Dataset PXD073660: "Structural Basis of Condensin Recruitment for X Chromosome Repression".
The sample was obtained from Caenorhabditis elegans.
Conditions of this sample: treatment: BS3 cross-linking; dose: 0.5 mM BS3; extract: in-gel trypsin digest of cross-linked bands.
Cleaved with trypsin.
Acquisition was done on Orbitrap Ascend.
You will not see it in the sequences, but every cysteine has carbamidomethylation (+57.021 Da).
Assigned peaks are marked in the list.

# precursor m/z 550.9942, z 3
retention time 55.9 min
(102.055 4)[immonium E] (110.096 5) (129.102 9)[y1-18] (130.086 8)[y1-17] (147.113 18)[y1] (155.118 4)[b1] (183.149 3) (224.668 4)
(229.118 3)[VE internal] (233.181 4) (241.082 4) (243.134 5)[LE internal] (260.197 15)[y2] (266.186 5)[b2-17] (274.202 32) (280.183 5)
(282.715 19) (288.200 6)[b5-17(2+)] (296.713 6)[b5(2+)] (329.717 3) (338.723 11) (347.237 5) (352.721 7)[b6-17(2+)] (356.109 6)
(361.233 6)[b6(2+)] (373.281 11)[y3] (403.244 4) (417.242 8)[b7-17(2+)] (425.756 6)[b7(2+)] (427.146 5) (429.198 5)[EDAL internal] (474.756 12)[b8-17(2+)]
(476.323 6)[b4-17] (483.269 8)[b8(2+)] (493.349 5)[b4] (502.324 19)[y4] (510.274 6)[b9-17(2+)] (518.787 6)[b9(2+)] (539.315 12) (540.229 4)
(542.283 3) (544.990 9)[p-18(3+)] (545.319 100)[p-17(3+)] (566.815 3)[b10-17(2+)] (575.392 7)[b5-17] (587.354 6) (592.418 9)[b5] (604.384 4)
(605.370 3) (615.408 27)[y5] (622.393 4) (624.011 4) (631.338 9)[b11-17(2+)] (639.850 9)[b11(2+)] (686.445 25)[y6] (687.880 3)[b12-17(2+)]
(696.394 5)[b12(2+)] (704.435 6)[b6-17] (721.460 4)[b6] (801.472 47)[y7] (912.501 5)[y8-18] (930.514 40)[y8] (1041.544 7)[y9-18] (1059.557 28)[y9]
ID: (+26)-KKPLVEEDALEILK, probability 90%
Mods: an acetaldehyde adduct on the N-terminus
Error: +0.2 ppm
Matched intensity: 78%
Cleavages seen: 11 of 13
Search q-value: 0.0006
Residues whose order the peaks leave open: K2-L4